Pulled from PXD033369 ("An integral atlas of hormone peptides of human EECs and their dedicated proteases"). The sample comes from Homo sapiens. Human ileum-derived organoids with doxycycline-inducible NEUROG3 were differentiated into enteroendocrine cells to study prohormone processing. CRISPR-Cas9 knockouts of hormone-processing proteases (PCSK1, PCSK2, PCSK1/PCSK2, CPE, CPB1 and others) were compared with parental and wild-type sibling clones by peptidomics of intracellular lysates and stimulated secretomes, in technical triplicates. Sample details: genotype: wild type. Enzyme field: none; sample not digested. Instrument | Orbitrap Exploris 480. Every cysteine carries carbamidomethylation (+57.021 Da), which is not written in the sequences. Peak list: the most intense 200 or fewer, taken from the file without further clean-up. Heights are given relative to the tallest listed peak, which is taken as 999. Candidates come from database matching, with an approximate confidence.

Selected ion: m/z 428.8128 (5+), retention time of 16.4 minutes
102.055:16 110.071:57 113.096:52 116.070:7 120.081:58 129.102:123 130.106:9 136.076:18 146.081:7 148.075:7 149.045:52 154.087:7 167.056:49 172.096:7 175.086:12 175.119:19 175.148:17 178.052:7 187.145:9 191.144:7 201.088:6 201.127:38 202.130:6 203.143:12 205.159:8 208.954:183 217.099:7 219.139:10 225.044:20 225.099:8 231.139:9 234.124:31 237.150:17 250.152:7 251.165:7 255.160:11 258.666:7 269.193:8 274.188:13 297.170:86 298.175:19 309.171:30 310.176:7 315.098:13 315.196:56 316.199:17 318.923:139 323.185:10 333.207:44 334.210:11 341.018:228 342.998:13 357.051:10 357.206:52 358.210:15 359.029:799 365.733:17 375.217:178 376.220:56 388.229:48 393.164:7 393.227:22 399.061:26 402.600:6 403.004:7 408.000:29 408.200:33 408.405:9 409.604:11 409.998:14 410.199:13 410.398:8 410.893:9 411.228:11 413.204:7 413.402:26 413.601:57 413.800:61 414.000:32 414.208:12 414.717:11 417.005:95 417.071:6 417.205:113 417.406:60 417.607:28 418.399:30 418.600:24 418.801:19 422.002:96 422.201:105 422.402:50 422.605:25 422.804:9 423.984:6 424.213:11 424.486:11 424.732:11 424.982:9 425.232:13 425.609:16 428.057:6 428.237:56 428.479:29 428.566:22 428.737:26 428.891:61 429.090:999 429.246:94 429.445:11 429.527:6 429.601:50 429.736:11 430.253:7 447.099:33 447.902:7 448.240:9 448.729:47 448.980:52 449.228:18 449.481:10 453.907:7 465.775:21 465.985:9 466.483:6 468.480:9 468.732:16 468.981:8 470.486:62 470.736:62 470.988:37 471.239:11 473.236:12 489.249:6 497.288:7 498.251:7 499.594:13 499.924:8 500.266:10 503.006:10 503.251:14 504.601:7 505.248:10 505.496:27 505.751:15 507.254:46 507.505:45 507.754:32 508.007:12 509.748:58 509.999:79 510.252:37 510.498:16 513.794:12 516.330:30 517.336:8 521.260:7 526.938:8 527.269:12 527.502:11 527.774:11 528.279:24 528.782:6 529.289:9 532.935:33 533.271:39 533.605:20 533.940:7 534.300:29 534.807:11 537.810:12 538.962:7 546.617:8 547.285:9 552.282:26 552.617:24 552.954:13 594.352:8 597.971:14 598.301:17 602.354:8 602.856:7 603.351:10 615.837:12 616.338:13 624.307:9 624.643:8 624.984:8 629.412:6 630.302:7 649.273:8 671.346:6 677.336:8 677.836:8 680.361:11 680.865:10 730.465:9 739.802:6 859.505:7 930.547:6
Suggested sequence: NFSHGTHEYHAETIKNVR
Estimated confidence: 0.90
Elemental formula: C93H138N30O29 | Bonds covered: 15 of 17 | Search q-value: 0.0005 | From protein: Pyruvate kinase PKM (PKM, P14618) | Observed mass: 2139.028 Da | Order not fixed by the main ion series: N1-S3
Fragment annotation: 102.06 imm E | 110.07 imm H | 120.08 imm F | 136.08 imm Y | 175.12 y1 | 234.12 a2 | 250.15 y4-NH3 2+ | 258.67 y4 2+ | 274.19 y2 | 365.73 y6 2+ | 388.23 y3 | 410.89 y10 3+ | 411.23 y10 3+ 13C | 453.91 y11 3+ | 465.78 y8 2+ | 499.59 y12 3+ | 499.92 y12 3+ 13C | 516.33 y4 | 517.34 y4 13C | 533.27 y13 3+ | 533.61 y13 3+ 13C | 533.94 y13 3+ 13C2 | 534.30 y9 2+ | 552.28 y14 3+ | 552.62 y14 3+ 13C | 552.95 y14 3+ 13C2 | 597.97 y15 3+ | 598.30 y15 3+ 13C | 615.84 y10 2+ | 616.34 y10 2+ 13C | 629.41 y5 | 671.35 y11-H2O 2+ | 680.36 y11 2+ | 680.87 y11 2+ 13C | 730.47 y6 | 859.51 y7 | 930.55 y8